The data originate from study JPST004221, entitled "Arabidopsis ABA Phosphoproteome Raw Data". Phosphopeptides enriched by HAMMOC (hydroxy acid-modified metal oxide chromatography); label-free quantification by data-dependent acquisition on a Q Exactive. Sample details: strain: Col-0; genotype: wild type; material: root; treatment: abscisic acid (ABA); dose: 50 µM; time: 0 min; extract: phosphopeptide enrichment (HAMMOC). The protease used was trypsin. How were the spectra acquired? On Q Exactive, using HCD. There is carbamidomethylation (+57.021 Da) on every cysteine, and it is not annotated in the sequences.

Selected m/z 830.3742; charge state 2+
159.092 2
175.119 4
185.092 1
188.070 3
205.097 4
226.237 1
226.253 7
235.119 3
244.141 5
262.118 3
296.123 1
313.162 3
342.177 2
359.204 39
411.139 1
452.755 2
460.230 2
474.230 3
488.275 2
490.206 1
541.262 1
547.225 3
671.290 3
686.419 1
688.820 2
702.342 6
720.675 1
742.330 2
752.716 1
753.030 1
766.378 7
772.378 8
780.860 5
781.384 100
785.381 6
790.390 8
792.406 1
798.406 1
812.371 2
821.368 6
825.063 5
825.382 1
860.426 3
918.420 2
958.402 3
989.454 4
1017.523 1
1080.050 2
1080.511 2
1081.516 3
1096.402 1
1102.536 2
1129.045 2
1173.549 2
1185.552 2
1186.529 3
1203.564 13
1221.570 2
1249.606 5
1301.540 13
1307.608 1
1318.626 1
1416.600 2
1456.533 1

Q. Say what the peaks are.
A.
mz,ion
175.119,y1 +R
359.204,y3 +PS
474.230,y4 +D
702.342,y6 +VE
918.420,y8 +TD
989.454,y9 +A
1102.536,y10 +I
1249.606,y11 +F
1416.600,y12 +S[+79.9663]
244.141,b2 +RS
411.139,b3 +S[+79.9663]
671.290,b5 +FI
742.330,b6 +A
958.402,b8 +TD
1301.540,b11 +VED
342.177,y3-NH3
1318.626,y12-H3PO4
313.162,b3-H3PO4
460.230,b4-H3PO4
860.426,b8-H3PO4
1203.564,b11-H3PO4
781.384,prec-H3PO4^2
821.368,prec-H2O^2
185.092,int(PS)

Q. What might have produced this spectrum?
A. RSS[+79.9663]FIATDVEDPSR, almost certain, 98%